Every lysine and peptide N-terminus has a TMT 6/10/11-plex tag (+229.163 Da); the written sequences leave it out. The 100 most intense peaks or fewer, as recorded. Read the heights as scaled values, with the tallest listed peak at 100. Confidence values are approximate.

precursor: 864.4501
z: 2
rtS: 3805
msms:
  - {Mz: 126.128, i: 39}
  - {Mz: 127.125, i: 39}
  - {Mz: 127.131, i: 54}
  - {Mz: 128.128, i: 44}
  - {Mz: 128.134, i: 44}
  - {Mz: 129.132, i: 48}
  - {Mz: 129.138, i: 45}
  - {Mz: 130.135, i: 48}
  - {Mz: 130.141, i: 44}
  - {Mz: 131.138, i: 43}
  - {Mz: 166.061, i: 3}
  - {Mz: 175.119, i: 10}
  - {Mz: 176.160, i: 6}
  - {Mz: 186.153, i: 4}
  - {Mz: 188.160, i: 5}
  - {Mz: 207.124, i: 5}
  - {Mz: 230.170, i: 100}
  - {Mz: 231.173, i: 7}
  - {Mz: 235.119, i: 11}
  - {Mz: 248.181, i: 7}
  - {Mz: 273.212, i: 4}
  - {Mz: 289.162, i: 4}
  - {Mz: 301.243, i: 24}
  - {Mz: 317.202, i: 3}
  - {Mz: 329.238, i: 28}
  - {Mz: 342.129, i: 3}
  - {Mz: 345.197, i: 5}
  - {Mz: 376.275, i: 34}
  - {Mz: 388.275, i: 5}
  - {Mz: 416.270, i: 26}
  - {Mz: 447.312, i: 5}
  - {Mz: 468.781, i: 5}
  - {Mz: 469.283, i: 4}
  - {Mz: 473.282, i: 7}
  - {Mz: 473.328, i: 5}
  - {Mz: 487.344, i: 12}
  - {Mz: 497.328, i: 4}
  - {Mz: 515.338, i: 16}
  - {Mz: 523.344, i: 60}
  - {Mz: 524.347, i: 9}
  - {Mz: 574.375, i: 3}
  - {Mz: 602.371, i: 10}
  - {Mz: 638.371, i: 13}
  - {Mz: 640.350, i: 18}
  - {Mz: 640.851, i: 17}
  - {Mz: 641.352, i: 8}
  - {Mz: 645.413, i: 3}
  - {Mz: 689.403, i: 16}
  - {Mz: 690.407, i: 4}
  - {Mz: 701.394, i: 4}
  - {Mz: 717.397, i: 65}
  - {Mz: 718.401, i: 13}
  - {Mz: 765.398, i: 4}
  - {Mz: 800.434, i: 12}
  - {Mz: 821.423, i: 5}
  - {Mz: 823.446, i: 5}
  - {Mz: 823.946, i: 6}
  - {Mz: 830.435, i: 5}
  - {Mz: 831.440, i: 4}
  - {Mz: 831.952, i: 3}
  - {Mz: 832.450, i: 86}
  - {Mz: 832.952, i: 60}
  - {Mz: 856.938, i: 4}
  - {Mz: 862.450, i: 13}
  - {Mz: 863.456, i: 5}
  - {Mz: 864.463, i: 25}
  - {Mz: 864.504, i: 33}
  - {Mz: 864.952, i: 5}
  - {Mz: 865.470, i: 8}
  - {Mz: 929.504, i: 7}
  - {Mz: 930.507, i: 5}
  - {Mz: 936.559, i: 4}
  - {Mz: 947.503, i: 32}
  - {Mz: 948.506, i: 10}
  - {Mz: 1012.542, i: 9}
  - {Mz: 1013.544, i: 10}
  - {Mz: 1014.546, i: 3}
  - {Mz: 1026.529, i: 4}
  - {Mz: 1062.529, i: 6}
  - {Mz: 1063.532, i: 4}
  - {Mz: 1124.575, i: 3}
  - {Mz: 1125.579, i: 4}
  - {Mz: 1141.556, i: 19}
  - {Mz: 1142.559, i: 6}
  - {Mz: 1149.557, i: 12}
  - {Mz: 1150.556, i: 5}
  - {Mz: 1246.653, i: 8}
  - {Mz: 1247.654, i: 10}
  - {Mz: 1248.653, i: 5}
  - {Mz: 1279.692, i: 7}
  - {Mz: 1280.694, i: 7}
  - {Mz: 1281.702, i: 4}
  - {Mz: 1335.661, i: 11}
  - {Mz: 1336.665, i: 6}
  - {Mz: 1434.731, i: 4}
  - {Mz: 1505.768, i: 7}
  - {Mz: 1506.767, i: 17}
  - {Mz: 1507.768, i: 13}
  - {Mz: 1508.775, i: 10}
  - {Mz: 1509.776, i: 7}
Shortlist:
- VSVSDM[Oxidation]PEDFK	0.99
Modifications: oxidation on M6; Molecular formula: C70[13C]8H124N14[15N]2O25S; Calculated mass: 1726.8853 Da; Mass error: +0.2 ppm; Bond coverage: 8 of 10; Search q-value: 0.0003; Stretches of unproven order: M6-E8
Marked peaks: 230.170 = intact tag | 832.450 = precursor-64^2+ | 717.397 = b5 | 832.952 = precursor-64^2+ 13C | 523.344 = y2 | 127.131 = tag reporter | 129.132 = tag reporter | 130.135 = tag reporter | 129.138 = tag reporter | 130.141 = tag reporter | 128.134 = tag reporter | 128.128 = tag reporter | 131.138 = tag reporter | 126.128 = tag reporter | 127.125 = tag reporter | 376.275 = y1 | 947.503 = y6-64 | 329.238 = b1 | 416.270 = b2 | 301.243 = a1 | 1141.556 = b9-64 | 515.338 = b3 | 689.403 = a5 | 718.401 = b5 13C | 638.371 = y3 | 800.434 = b6-64 | 1149.557 = y8-64 | 487.344 = a3 | 1335.661 = y10-64 | 602.371 = b4 | 948.506 = y6-64 13C | 524.347 = y2 13C | 231.173 = intact tag 13C | 1062.529 = y7-64 | 1336.665 = y10-64 13C | 1142.559 = b9-64 13C | 388.275 = a2 | 1150.556 = y8-64 13C | 1063.532 = y7-64 13C | 497.328 = b3-18 | 1026.529 = b8-64 | 690.407 = a5 13C | 574.375 = a4 | 342.129 = internal PED
Probable co-eluting peptide: SFKDEVDPHM[Oxidation]VEVEALNR (3+, m/z 863.79): 175.119 = y1 | 289.162 = y2 | 473.282 = y4 | 701.394 = y6 | 830.435 = y7 | 929.504 = y8 | 936.559 = b4 | 1279.692 = b7

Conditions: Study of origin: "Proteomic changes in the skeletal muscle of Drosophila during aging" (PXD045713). Sample source (organism): Drosophila melanogaster. Recorded for this sample: run type: fraction series; strain: w1118; material: thorax (skeletal muscle), male; mixed conditions: age 1 week and 8 weeks; fraction: 12. The digesting enzyme was trypsin. Precursors were fragmented using HCD; instrument: Orbitrap Fusion.